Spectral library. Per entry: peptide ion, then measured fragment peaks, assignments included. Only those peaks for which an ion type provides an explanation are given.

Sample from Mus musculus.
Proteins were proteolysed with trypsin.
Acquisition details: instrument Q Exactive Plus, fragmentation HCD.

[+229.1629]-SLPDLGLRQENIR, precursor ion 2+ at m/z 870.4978
[112.087, 5.6] = imm(R-NH3)
[158.092, 8.0] = y(1)-NH3
[175.118, 65.4] = y(1)
[213.086, 4.5] = int PD
[230.169, 56.2] = whole tag
[288.202, 10.0] = y(2)
[289.205, 19.9] = a(1)
[317.200, 81.0] = b(1)
[326.170, 4.1] = int LPD
[385.217, 8.5] = y(3)-NH3
[402.244, 24.6] = y(3)
[402.289, 28.8] = a(2)
[412.273, 7.2] = b(2)-H2O
[430.284, 53.6] = b(2)
[549.819, 86.7] = y(9)(2+)
[642.362, 78.7] = b(4)
[655.858, 9.3] = y(11)(2+)
[659.343, 12.9] = y(5)
[669.880, 4.0] = b(10)(2+)
[712.400, 4.7] = y(12)(2+)
[726.898, 6.2] = b(11)(2+)
[755.446, 7.7] = b(5)
[783.441, 9.7] = b(12)(2+)
[812.469, 8.9] = b(6)
[861.491, 31.2] = parent-H2O(2+)
[861.985, 100.0] = parent-NH3(2+)
[925.550, 6.2] = b(7)
[968.520, 6.2] = y(8)-NH3
[1081.604, 21.3] = y(9)-NH3
[1098.631, 30.6] = y(9)
[1293.684, 14.5] = y(11)-NH3
[1310.719, 8.5] = y(11)
[1338.750, 6.5] = b(10)
[1537.878, 7.4] = a(12)
[1565.866, 7.5] = b(12)
Certainty: 99%